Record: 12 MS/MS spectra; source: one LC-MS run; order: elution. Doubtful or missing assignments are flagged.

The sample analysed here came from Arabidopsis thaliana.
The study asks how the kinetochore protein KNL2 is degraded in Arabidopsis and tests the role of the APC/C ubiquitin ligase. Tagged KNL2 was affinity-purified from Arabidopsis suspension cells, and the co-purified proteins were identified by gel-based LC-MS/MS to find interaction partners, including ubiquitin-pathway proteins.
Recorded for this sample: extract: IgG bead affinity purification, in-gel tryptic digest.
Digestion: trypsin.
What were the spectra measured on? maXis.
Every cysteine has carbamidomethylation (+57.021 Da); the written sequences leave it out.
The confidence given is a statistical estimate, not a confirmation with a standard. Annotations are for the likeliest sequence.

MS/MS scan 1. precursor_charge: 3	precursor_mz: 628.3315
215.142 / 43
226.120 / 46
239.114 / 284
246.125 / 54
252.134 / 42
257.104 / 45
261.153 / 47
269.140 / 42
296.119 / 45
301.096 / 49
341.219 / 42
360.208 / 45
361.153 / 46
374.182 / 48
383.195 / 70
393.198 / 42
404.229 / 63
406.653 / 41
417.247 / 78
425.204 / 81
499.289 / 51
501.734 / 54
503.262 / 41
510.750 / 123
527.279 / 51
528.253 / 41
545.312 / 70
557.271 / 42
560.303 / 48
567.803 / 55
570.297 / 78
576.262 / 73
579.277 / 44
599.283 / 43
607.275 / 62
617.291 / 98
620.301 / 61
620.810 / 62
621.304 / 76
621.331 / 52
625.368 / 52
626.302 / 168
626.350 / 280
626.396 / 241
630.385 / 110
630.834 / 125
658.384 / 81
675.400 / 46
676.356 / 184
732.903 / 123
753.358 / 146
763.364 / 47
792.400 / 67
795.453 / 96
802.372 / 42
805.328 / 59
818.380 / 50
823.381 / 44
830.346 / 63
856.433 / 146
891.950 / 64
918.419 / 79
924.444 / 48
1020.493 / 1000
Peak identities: 261.153 y2; 417.247 y4; 545.312 y5; 658.384 y6; 795.453 y7; 676.356 y12++; 732.903 y13++; 856.433 y15++; 891.950 y16++; 560.303 y10-NH3++; 753.358 b14-NH3++
Best hit: VASCLSQQNVHLQGVNK with an M+1 precursor, probability 90%

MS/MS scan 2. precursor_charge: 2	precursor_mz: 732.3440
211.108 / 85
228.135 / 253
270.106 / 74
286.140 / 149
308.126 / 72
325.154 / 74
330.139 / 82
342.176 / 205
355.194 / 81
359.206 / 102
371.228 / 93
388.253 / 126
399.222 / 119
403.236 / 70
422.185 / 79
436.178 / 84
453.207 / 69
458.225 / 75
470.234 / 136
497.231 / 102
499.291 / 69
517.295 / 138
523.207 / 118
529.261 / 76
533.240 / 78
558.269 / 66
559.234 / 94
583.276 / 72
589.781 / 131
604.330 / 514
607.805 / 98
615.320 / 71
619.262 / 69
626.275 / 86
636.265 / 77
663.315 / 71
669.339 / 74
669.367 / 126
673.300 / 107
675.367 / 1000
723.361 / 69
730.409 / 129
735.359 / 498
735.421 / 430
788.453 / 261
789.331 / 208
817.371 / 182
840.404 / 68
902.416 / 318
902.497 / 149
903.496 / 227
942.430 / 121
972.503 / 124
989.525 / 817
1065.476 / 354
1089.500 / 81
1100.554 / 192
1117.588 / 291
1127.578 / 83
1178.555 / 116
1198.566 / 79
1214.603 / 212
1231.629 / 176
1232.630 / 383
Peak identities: 422.185 y3; 559.234 y4; 789.331 y6; 902.416 y7; 1065.476 y8; 533.240 y8++; 1178.555 y9; 589.781 y9++; 286.140 b3; 399.222 b4; 675.367 b6; 371.228 a4
Best hit: GEVLYLETHSCR, probability 90%

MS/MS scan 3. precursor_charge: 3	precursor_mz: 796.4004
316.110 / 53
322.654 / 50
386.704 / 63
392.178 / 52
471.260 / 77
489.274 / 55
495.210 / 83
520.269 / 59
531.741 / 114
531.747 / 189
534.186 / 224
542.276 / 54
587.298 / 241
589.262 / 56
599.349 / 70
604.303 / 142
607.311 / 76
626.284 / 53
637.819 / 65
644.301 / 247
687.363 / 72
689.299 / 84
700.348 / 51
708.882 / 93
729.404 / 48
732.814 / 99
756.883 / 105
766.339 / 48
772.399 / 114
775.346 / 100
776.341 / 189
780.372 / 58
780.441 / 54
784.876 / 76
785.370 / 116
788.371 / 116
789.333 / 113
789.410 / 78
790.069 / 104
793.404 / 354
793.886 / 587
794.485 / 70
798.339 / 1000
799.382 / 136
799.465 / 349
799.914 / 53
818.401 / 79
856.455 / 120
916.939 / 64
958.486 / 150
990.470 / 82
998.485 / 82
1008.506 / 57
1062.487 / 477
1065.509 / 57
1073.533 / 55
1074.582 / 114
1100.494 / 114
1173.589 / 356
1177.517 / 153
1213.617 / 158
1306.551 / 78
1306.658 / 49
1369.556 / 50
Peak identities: 644.301 y5; 322.654 y5++; 856.455 y7; 1173.589 y10; 587.298 y10++; 637.819 y11++; 599.349 b5; 1213.617 b11; 607.311 b11++; 626.284 y5-H2O; 756.883 b14-H2O++; 790.069 p-H2O+++
Best hit: KLQQTPTPM(ox)ATPGYVIPEENR with an M+1 precursor, probability 45%

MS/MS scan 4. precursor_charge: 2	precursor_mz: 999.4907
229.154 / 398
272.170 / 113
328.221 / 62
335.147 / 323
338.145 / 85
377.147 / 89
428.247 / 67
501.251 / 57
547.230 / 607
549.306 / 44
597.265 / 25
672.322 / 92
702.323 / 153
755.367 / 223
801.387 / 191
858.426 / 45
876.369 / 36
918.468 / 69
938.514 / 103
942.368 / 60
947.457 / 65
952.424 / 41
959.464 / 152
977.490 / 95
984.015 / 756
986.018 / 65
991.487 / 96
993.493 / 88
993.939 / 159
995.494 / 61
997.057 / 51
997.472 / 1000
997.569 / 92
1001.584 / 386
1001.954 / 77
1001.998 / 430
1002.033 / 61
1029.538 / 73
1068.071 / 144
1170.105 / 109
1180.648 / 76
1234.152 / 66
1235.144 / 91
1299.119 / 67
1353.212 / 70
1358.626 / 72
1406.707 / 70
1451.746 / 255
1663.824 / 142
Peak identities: 335.147 y2; 547.230 y4; 1358.626 y12; 755.367 b7; 1451.746 b14; 1663.824 b16
Best hit: IGRPTDN(deam)GQIGIIDPDCR, probability 60%

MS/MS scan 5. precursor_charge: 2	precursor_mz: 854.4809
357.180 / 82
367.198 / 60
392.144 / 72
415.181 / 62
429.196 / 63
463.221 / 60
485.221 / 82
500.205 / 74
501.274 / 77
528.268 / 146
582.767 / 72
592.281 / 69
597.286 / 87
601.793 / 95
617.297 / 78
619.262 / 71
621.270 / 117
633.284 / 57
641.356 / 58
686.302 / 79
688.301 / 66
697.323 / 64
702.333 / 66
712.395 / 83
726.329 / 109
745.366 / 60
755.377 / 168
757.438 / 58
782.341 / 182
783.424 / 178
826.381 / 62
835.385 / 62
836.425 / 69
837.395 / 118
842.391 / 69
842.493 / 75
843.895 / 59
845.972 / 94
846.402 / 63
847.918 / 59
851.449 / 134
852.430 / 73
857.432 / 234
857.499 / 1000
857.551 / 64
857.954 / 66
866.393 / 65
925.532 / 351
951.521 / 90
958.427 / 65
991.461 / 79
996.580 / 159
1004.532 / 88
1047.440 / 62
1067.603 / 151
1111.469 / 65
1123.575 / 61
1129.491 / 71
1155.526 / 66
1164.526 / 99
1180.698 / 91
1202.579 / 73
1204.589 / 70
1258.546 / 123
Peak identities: none made
Best hit: not identified

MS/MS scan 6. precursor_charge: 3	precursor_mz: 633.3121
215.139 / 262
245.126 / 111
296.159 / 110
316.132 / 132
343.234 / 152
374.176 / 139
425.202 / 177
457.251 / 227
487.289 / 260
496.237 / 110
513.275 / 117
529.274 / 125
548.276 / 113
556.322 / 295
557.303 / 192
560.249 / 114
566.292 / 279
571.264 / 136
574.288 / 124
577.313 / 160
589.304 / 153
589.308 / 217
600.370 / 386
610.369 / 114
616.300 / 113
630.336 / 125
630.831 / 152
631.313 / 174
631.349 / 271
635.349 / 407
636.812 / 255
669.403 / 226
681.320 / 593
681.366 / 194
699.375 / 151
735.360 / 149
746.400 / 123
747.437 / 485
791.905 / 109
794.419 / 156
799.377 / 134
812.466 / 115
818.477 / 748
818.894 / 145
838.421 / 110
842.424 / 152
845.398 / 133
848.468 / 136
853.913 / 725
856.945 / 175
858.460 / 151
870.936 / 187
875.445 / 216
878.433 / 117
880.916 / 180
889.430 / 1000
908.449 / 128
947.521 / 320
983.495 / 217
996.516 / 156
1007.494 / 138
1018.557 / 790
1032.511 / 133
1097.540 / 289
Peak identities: 557.303 y5; 735.360 y12++; 791.905 y13++; 842.424 y14++; 870.936 y15++; 316.132 b3
Best hit: (+26)-MGTLIDRFDEHEGPVR, probability 40%

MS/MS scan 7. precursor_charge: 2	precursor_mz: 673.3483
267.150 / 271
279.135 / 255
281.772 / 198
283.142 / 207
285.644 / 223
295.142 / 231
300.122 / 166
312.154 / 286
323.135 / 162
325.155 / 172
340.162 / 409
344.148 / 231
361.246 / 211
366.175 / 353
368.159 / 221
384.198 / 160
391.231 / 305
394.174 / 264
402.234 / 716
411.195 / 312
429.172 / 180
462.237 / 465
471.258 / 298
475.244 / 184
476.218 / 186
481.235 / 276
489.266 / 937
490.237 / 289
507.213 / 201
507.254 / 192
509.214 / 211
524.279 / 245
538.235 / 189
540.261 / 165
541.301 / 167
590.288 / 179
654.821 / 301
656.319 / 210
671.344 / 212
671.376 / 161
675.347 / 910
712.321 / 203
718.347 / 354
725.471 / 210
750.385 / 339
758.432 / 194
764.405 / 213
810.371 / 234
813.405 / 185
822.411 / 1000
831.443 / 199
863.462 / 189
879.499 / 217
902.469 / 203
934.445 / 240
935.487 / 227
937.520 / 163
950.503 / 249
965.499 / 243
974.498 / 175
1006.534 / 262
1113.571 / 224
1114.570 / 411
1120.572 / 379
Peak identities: 402.234 y4; 489.266 y5; 675.347 y6; 822.411 y7; 935.487 y8; 1006.534 y9; 1120.572 y10; 340.162 b3; 411.195 b4; 524.279 b5; 671.344 b6; 471.258 y5-H2O; 323.135 b3-NH3; 394.174 b4-NH3; 507.254 b5-NH3
Best hit: (+26)-QANALFWSPTGK, probability 85%

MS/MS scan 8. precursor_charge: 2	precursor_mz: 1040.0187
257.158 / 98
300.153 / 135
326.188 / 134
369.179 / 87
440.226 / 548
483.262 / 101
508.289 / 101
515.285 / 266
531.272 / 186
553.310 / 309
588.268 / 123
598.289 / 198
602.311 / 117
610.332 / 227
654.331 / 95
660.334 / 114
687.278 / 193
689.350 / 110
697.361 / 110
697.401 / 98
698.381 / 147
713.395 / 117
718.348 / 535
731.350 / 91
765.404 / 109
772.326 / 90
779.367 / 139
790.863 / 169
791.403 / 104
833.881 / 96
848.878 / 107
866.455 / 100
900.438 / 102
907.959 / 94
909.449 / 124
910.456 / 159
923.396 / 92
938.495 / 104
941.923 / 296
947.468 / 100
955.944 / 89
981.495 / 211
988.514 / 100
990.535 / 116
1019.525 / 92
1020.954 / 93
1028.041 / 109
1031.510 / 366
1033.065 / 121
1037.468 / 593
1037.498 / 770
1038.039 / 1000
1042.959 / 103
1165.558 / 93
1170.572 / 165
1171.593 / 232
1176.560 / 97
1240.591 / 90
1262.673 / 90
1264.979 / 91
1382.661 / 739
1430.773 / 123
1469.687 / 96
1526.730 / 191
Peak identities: 483.262 y4; 598.289 y5; 1170.572 y10; 1382.661 y12; 1469.687 y13; 1526.730 y14; 326.188 b2; 440.226 b3; 553.310 b4; 610.332 b5; 697.361 b6; 909.449 b8; 257.158 y2-H2O; 1031.510 p-NH3++; 300.153 internal-LDA
Best hit: (+26)-IWNLGSPDPNFTLDAHQK, probability 40%

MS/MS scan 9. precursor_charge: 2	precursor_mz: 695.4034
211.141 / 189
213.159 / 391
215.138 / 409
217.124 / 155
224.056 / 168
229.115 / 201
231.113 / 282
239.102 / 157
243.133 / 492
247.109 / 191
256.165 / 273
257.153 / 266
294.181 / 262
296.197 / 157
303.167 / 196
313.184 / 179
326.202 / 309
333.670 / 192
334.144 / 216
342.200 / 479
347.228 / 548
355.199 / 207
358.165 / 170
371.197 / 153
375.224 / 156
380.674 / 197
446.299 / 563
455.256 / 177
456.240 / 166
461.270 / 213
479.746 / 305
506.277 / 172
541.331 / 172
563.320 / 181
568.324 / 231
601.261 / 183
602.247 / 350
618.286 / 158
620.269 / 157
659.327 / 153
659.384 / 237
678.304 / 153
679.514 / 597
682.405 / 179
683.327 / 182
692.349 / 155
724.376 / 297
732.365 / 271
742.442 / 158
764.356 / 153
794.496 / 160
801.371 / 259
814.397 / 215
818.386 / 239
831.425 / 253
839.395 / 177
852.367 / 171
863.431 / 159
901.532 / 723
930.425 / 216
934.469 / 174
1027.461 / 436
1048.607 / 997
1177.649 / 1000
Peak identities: 347.228 y3; 446.299 y4; 901.532 y8; 1048.607 y9; 1177.649 y10; 213.159 b2; 342.200 b3; 831.425 b7; 814.397 b7-NH3
Best hit: VLEFN(deam)NLLVSLK, probability 75%; or VLEFNN(deam)LLVSLK, probability 20%
The peaks do not settle the modification site.

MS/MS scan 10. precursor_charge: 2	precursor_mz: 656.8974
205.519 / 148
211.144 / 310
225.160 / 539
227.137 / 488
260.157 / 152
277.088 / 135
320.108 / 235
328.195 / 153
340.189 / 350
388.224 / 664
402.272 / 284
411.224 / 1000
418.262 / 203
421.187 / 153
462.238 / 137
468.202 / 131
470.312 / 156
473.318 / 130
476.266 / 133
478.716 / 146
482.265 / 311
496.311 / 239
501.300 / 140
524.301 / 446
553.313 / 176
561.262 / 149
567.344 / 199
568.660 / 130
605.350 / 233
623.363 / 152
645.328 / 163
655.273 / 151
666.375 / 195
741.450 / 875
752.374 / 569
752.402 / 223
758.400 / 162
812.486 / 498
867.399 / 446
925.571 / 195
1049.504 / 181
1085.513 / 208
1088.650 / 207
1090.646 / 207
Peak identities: 402.272 y4; 741.450 y7; 812.486 y8; 925.571 y9; 225.160 b2; 388.224 b3; 340.189 internal-PLE; 411.224 internal-APLE
Best hit: (+26)-VVYIAPLEAIAK, probability 35%

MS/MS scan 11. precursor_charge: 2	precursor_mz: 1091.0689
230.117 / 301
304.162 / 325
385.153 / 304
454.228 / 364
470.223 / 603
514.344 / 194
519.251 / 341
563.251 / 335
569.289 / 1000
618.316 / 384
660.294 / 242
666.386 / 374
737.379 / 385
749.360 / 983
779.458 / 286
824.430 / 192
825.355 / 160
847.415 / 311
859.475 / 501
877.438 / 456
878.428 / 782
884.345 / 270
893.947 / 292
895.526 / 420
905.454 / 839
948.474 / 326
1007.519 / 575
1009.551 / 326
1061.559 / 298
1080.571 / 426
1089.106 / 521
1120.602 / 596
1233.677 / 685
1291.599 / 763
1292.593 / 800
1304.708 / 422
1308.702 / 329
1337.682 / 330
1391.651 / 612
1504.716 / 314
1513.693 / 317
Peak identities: none made
Best hit: unknown

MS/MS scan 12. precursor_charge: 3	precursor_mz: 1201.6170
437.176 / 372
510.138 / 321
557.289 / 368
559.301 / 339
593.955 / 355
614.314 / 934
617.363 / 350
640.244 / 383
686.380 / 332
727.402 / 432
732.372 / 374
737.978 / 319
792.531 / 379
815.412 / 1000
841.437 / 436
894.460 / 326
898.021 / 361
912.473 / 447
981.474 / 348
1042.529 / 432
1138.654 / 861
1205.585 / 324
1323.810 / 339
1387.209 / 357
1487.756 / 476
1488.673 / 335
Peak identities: 557.289 y5; 614.314 y6; 727.402 y7; 841.437 y8; 686.380 b7; 815.412 b8; 912.473 b9; 1138.654 b11; 894.460 b9-H2O
Best hit: ALVSDSLEPLIIEYAELTM(ox)DDILEANIGPDTPK with an M+1 precursor, probability 90%